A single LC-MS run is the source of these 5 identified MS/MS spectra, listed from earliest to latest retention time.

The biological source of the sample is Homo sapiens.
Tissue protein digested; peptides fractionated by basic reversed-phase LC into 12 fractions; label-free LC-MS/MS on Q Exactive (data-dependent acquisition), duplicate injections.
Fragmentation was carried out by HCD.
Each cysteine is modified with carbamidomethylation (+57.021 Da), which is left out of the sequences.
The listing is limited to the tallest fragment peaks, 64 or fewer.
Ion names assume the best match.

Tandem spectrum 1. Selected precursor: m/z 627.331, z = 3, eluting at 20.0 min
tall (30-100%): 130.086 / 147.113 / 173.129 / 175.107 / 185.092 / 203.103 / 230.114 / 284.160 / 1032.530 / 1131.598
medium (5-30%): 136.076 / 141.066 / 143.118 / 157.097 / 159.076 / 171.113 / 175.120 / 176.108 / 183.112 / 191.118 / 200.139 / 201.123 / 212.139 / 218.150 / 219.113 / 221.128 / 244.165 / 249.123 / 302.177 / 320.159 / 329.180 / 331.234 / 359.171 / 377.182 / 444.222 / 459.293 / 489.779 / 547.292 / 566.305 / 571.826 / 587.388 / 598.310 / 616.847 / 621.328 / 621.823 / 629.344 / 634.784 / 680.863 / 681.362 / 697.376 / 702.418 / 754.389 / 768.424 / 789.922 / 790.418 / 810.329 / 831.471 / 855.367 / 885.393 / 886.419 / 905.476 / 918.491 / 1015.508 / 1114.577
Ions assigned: 130.086 y1-NH3; 143.118 int VA-CO; 147.113 y1; 171.113 int VA; 175.107 a2; 185.092 b2-H2O; 191.118 int AF-CO; 200.139 y2-H2O; 201.123 y2-NH3; 203.103 b2; 218.150 y2; 219.113 int AF; 221.128 int FT-CO; 230.114 int TQ; 249.123 int FT; 284.160 b3-H2O; 302.177 b3; 320.159 int AFT; 329.180 int TQV; 331.234 y3; 359.171 int FTQ-H2O; 377.182 int FTQ; 459.293 y5; 566.305 y11(2+); 587.388 y6; 621.328 b6; 621.823 y12-NH3(2+); 680.863 y13(2+); 681.362 y13(2+) iso1; 702.418 y7; 754.389 y14(2+); 789.922 y15(2+); 790.418 y15(2+) iso1; 831.471 y8; 918.491 y9; 1015.508 y10-NH3; 1032.530 y10; 1114.577 y11-NH3; 1131.598 y11
First choice: TTVAFTQVNSEDKGALAK
Assignment confidence: very high, 99%
Alternatives: n/a
Molecular formula: C81H134N22O29
Calculated mass: 1878.9687 Da
Bond coverage: 15 of 17

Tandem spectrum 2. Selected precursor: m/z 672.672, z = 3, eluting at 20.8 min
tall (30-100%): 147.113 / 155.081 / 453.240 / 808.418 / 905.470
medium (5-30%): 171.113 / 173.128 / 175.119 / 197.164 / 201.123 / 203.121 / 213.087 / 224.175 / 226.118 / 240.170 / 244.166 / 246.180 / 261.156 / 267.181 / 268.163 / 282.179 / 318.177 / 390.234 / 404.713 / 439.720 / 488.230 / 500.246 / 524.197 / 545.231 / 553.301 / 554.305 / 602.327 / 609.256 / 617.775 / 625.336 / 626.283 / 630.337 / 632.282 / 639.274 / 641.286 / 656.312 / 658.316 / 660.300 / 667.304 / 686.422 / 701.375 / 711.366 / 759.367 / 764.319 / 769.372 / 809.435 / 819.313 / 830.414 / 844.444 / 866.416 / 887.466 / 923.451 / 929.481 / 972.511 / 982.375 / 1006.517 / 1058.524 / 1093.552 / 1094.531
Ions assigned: 147.113 y1; 173.128 int LS-CO; 201.123 int LS; 246.180 y2; 267.181 b2-H2O; 268.163 b2-NH3; 390.234 y4; 404.713 y8(2+); 453.240 y9(2+); 553.301 y5; 711.366 y7; 769.372 b7-NH3; 808.418 y8; 866.416 y17(2+); 887.466 y9-H2O; 905.470 y9; 923.451 b8; 1006.517 y10; 1093.552 y11
First choice: (carb)-KLSLEGDHSTPPSAYGSVK
Assignment confidence: very high, 99%
Alternatives: n/a
Molecular formula: C87H138N24O31
Calculated mass: 2014.9960 Da
Bond coverage: 10 of 18

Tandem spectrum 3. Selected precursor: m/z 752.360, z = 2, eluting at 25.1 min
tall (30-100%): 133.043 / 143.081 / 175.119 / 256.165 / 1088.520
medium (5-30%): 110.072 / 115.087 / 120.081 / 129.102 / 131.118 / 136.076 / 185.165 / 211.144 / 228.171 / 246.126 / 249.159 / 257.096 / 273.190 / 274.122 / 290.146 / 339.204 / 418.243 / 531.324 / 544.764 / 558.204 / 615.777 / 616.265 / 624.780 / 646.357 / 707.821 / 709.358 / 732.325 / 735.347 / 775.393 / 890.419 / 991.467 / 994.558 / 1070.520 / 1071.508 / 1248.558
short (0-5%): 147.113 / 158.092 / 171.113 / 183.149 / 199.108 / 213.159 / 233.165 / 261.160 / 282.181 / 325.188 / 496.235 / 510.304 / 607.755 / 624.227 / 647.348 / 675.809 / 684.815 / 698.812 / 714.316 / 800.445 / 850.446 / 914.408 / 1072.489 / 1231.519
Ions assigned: 115.087 a1; 133.043 imm(C(cam)); 143.081 b1; 158.092 y1-NH3; 171.113 int PT-CO; 175.119 y1; 199.108 int PT; 228.171 a2; 246.126 int IC-CO; 256.165 b2; 274.122 int IC; 290.146 y2; 418.243 y3; 496.235 y8(2+); 531.324 y4; 544.764 y9(2+); 558.204 int PTDED; 615.777 y10-H2O(2+); 616.265 y10-NH3(2+); 624.780 y10(2+); 646.357 y5; 775.393 y6; 890.419 y7; 991.467 y8; 1070.520 y9-H2O; 1088.520 y9; 1231.519 y10-NH3; 1248.558 y10
First choice: (carb)-VICPTDEDLKDR
Assignment confidence: very high, 99%
Alternatives: n/a
Molecular formula: C61H102N18O24S
Calculated mass: 1502.7035 Da
Bond coverage: 11 of 11

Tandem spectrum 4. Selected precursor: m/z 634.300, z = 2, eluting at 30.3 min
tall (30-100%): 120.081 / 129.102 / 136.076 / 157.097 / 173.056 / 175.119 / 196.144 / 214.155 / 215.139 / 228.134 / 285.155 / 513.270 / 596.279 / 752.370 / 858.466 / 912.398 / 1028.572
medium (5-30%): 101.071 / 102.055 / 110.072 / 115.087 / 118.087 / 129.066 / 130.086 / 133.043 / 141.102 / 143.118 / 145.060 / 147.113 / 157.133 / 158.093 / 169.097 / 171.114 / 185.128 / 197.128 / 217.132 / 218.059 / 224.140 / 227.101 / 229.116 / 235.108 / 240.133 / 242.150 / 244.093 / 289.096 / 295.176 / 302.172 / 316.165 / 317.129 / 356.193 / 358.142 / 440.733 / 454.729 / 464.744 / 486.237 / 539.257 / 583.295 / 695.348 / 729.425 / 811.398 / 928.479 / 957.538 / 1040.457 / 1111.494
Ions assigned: 101.071 int AG-CO; 129.066 int AG; 129.102 a1; 133.043 imm(C(cam)); 136.076 imm(Y); 145.060 int GS; 157.097 b1; 158.093 y1-NH3; 175.119 y1; 218.059 int CG; 228.134 b2; 285.155 b3; 289.096 int GAC; 317.129 int CGV; 356.193 b4; 539.257 y5; 596.279 y6; 695.348 y7; 752.370 y8; 912.398 y9; 1040.457 y11; 1111.494 y12
First choice: (carb)-LAGACGVGGYGSR
Assignment confidence: high, 90%
Alternatives: n/a
Molecular formula: C51H82N18O18S
Calculated mass: 1266.5775 Da
Bond coverage: 9 of 12

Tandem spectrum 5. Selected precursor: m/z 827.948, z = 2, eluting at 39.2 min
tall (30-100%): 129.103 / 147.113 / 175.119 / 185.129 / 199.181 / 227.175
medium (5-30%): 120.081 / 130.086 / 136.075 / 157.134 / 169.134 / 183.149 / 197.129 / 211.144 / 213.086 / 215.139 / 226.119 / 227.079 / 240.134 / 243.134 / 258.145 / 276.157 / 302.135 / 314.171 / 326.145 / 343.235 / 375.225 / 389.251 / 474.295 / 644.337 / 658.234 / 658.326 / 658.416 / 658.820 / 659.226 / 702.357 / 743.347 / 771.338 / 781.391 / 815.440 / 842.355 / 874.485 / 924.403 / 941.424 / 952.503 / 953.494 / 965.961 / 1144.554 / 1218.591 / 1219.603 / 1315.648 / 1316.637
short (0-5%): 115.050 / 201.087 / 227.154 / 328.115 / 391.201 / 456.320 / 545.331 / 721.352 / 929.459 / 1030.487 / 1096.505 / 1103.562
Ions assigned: 129.103 y1-H2O; 130.086 y1-NH3; 147.113 y1; 199.181 a2; 227.175 b2; 258.145 y2-H2O; 276.157 y2; 328.115 int PDD; 375.225 y3; 474.295 y4; 545.331 y5; 658.234 int PDDNTD; 658.326 y12(2+); 658.416 y6; 874.485 y8; 1103.562 y10; 1218.591 y11; 1315.648 y12
First choice: ILLPDDNTDLAVVEK
Assignment confidence: very high, 99%
Alternatives: n/a
Molecular formula: C73H123N17O26
Calculated mass: 1653.8825 Da
Bond coverage: 11 of 14